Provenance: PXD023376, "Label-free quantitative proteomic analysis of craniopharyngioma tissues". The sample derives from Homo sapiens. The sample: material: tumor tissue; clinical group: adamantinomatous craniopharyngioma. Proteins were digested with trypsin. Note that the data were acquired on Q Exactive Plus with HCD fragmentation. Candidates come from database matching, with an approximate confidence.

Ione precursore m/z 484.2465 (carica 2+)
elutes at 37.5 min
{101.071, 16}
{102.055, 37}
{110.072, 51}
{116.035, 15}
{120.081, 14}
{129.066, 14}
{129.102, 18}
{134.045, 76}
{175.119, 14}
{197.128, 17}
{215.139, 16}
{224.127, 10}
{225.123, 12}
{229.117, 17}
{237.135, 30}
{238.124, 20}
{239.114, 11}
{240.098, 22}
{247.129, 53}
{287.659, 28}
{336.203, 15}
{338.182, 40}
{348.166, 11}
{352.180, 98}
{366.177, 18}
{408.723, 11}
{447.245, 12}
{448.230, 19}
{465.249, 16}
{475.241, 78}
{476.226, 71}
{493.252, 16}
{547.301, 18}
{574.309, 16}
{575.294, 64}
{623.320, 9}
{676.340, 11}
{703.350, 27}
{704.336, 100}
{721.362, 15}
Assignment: QQVHVELD, likely, 65%
Peak identities: b6-17 (704.336); b6-18(2+) (352.180); y4 (475.241); y1 (134.045); b4-17 (476.226); b5-17 (575.294); y2 (247.129); immonium H (110.072); b3-18 (338.182); immonium E (102.055); internal VH (237.135); b5-18(2+) (287.659); b6-18 (703.350); b2-17 (240.098); b4-18(2+) (238.124); internal HVE (366.177); y2-18 (229.117); a1 (101.071); b4 (493.252); b5-18 (574.309); internal VHVE (465.249); y1-18 (116.035); internal VHV (336.203); b6 (721.362); internal HVE-18 (348.166); b2-18 (239.114); b7-18(2+) (408.723)